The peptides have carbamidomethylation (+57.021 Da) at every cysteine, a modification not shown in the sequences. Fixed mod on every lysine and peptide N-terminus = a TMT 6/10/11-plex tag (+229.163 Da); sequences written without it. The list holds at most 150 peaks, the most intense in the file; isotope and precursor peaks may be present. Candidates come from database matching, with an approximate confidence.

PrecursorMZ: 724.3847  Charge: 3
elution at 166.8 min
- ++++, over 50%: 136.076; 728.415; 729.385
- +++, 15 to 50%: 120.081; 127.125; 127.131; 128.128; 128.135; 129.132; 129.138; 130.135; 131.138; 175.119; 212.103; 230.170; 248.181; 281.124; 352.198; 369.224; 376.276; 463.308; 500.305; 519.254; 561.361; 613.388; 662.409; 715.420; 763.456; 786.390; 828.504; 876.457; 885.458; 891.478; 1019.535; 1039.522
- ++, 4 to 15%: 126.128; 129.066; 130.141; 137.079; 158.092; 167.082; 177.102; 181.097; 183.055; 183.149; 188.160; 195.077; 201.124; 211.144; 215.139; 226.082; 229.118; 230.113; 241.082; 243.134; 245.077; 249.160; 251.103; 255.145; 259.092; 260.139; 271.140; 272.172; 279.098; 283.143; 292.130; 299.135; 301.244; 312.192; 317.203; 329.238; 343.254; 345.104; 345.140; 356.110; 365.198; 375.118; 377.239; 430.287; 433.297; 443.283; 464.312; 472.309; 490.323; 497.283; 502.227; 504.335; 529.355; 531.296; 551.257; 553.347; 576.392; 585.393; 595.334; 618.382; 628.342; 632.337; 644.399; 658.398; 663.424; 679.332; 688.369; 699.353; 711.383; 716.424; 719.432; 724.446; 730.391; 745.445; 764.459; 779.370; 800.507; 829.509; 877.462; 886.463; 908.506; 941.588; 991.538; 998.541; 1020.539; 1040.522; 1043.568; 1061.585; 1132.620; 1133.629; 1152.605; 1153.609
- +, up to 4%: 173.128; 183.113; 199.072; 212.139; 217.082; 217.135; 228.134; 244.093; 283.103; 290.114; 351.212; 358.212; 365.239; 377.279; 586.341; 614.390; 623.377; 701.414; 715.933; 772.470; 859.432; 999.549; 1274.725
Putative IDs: {"VNGIDYQLYFPITQDR": "99%"}
Mods: only the fixed ones | Precursor error: +2.8 ppm | Share of listed intensity explained: 49% | Cleavages seen: 13 of 15 | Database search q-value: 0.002 | Protein: Small ribosomal subunit protein uS9m (MRPS9, P82933) | Residues: 295-310 | Species: Homo sapiens | Precursor neutral mass: 2170.132 Da | Order not shown by the fragments: T13-D15
Peak labels: 728.415 b5; 136.076 immonium Y; 729.385 y6; 230.170 cleaved tag; 1019.535 b7; 175.119 y1; 127.125 reporter; 120.081 immonium F; 876.457 y7; 128.135 reporter; 128.128 reporter; 130.135 reporter; 131.138 reporter; 613.388 b4; 1039.522 y8; 891.478 b6; 500.305 b3; 127.131 reporter; 129.132 reporter; 519.254 y4; 129.138 reporter; 730.391 y6 13C; 126.128 reporter; 1020.539 b7 13C; 329.238 b1; 130.141 reporter; 632.337 y5; 1132.620 b8; 1152.605 y9; 991.538 a7; 443.283 b2; 585.393 a4; 1153.609 y9 13C; 1040.522 y8 13C; 877.462 y7 13C; 301.244 a1; 1133.629 b8 13C; 158.092 y1-NH3; 502.227 y4-NH3; 711.383 b5-NH3; 472.309 a3; 345.140 internal TQD; 365.198 y6++; 137.079 immonium Y 13C; 312.192 internal PIT; 614.390 b4 13C; 859.432 y7-NH3; 358.212 internal FPI

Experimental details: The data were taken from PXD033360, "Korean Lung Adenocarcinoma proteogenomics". The sample was taken from Homo sapiens. Peptides were produced with trypsin as the protease. The instrument was Q Exactive, and the fragmentation method was HCD.